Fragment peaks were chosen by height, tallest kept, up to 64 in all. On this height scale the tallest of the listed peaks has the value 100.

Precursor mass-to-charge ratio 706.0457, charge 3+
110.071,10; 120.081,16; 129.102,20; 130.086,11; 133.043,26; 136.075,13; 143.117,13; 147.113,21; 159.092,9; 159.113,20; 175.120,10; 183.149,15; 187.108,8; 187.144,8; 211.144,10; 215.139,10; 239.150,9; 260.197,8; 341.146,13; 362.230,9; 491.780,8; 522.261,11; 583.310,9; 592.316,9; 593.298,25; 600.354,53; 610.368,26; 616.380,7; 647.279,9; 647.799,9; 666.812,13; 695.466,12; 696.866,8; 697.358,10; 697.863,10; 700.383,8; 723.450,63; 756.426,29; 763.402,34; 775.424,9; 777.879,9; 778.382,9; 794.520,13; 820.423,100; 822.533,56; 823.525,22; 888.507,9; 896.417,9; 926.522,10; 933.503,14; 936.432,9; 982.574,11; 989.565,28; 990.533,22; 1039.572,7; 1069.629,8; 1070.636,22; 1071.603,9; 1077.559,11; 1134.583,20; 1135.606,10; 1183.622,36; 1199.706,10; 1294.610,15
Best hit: VRPTVGIVC[Carbamidomethyl]GSGLGGLADM[Oxidation]LK 99%
Molecular formula: C90H158N26O28S2; Theoretical neutral mass: 2115.1180 Da; Precursor error: -1.3 ppm; Cleavages seen: 13 of 20; Observed mass: 2115.115 Da
Peak assignments: 129.102 [y(1)-18], 130.086 [y(1)-17], 133.043 [immonium C(cam)], 147.113 [y(1)], 239.150 [b(2)-17], 260.197 [y(2)], 362.230 [b(7)^2], 491.780 [b(9)^2], 522.261 [y(4)], 583.310 [b(12)-18^2], 592.316 [b(12)^2], 593.298 [y(5)], 610.368 [b(6)], 723.450 [b(7)], 756.426 [y(8)-64], 763.402 [y(7)], 820.423 [y(8)], 933.503 [y(9)], 990.533 [y(10)], 1039.572 [b(10)], 1077.559 [y(11)], 1134.583 [y(12)], 1183.622 [b(12)], 1294.610 [y(13)]

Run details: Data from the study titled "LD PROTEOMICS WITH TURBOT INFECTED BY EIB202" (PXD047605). Taxonomy: Scophthalmus maximus. Conditions of this sample: material: liver lipid droplets; time: 48 hours post-injection; treatment: PBS injection (control). The peptides come from proteins digested with trypsin. Acquisition details: instrument Q Exactive HF, fragmentation HCD.